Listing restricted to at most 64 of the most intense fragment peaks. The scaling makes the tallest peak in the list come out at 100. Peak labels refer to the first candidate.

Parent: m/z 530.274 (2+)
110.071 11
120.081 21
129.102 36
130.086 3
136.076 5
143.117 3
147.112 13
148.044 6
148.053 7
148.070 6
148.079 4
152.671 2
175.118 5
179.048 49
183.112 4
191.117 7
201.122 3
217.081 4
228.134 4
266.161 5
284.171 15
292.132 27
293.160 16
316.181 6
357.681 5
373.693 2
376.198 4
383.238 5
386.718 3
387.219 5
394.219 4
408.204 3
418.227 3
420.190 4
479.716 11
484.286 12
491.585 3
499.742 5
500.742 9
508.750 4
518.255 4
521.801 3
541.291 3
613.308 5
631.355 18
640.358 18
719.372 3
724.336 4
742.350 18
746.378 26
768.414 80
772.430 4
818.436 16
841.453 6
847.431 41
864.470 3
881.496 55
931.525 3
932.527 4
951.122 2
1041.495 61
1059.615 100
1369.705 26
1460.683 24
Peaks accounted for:
y1 +C[+57.0215]	179.048
y2 +L	292.132
y3 +Q	420.190
b4	394.219
b5 +F	541.291
b6 +V	640.358
b7 +Q	768.414
b8 +L	881.496
b7-NH3 2+	376.198
b8-NH3	864.470
immonium H	110.071
immonium F	120.081
Suggested sequence: KGAHFVQLC[+57.0215]
Probability: 98%
Modified residues: carbamidomethylation on C9
Formula: C47H74N14O12S
Theoretical neutral mass: 1058.5331 Da
Share of listed intensity explained: 32%
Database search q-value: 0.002
Protein match: Methylcrotonoyl-CoA carboxylase beta chain, mitochondrial (Mccc2, Q3ULD5)
Residues: 383-391
Organism: Mus musculus
Observed mass: 1058.533 Da
Order taken from the database: K1-H4

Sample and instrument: Material from Mus musculus was analysed. Sample details: material: CD4+ effector T cells; extract: Strep-Tactin affinity purification of PD-1 complexes. Protease used: trypsin. The instrument was Orbitrap Fusion Lumos. Where isotope peaks gave a fragment's charge, it was converted to its singly charged m/z.